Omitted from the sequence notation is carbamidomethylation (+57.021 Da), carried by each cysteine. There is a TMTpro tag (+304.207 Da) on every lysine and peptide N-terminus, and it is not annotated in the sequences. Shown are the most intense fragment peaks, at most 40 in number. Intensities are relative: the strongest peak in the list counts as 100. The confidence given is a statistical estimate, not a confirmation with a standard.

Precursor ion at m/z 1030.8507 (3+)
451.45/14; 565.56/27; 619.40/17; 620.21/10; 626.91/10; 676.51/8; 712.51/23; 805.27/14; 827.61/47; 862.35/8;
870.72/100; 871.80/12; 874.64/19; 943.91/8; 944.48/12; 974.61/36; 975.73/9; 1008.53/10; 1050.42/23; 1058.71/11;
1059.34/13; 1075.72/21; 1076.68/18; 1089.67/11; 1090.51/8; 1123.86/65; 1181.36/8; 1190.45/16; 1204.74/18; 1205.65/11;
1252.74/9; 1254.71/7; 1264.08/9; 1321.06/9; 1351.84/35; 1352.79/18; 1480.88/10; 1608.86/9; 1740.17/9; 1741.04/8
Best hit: NLSPSASQYVEQMFETFDFNK
How sure: secure, 99%
Molecular formula: C127[13C]14H210N28[15N]4O43S
Precursor mass error: +0.0 ppm
Matched intensity: 88%
Backbone bonds with an ion: 13 of 20
Protein: Guanylyl cyclase-activating protein 1 (Guca1a, P43081)
Residues: 47-67
Organism: Mus musculus
Neutral mass: 3089.530 Da
Fragment assignments:
mz,ion
870.72,y11^2 or b13^2
1123.86,b17-H2O^2
827.61,y4
974.61,y5
1351.84,y8 or b10
565.56,y2
1050.42,b16-H2O^2
712.51,y3
1075.72,y6
874.64,b6
1204.74,y7
1076.68,y6 13C
619.40,b3
1190.45,b18^2
451.45,y1
805.27,b12^2
1059.34,b16^2
1205.65,y7 13C
1089.67,b8
1058.71,y6-NH3
1008.53,b15^2
1480.88,b11
626.91,b9^2
1252.74,b9
1608.86,b12
1321.06,b20^2
1264.08,b19^2
975.73,y5 13C
1181.36,b18-H2O^2
1090.51,b8 13C
943.91,b14^2
1254.71,b19-H2O^2

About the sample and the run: Sample organism: Mus musculus. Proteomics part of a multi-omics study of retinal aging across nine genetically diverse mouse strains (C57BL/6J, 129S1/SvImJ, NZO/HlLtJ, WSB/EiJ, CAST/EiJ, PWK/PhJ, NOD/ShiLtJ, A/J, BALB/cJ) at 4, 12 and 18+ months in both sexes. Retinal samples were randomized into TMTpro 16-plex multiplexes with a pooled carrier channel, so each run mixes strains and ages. Half retinas extracted in methanol:acetonitrile:water, protein pellets resolubilized, reduced, alkylated, trypsin digested, C18 cleaned, TMTpro 16-plex labelled with pooled carrier; nanoLC 180 min on Orbitrap Eclipse with FAIMS, SPS MS3 real-time search, positive mode. Conditions of this sample: material: retina; mixed conditions: nine mouse strains at 4, 12 and 18 months, both sexes, plus pooled carrier channel. Proteins were digested with trypsin. Spectra were acquired by CID fragmentation; the instrument was Orbitrap Eclipse. Low-resolution MS/MS; allow 0.5 m/z on fragment masses.